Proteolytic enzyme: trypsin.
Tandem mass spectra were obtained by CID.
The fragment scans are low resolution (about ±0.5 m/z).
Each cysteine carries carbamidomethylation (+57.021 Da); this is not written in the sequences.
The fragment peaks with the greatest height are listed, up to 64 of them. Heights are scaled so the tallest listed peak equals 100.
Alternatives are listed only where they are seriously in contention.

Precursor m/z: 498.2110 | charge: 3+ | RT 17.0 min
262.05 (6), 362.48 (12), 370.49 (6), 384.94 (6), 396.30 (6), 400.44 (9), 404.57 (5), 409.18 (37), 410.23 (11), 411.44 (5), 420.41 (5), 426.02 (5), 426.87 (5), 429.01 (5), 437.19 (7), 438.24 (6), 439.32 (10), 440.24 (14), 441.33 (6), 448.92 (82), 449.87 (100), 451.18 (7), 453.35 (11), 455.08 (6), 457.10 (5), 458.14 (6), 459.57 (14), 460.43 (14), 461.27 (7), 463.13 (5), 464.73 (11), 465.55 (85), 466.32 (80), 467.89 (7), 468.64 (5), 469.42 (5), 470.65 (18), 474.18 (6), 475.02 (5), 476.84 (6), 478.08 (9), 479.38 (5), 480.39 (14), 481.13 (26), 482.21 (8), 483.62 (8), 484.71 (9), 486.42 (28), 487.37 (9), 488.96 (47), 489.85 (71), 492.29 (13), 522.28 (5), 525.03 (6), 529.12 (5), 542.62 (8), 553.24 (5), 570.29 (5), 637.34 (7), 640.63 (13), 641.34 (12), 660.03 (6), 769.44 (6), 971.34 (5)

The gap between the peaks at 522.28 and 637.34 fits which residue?
The gap is 115.06, which matches aspartate (D), residue mass 115.03.

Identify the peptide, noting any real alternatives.
GRGS[Phospho]DSESDLPHR, probability 0.98

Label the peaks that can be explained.
409.18 is y3; 410.23 is y3 13C; 437.19 is b9-H3PO4(2+); 440.24 is b12(3+); 455.08 is b5-H3PO4; 465.55 is parent-H3PO4(3+); 470.65 is y8(2+); 486.42 is b9(2+); 492.29 is parent-H2O(3+); 522.28 is y4; 542.62 is b10(2+) or b11-H3PO4(2+); 553.24 is b5; 637.34 is y5; 640.63 is y11(2+); 769.44 is b7; 971.34 is b9

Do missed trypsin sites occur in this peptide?
After R2; 1 in total.

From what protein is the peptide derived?
LIM and calponin homology domains-containing protein 1 (Limch1, Q3UH68), residues 228 to 240.

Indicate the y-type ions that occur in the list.
y3, y4, y5, y8 and y11.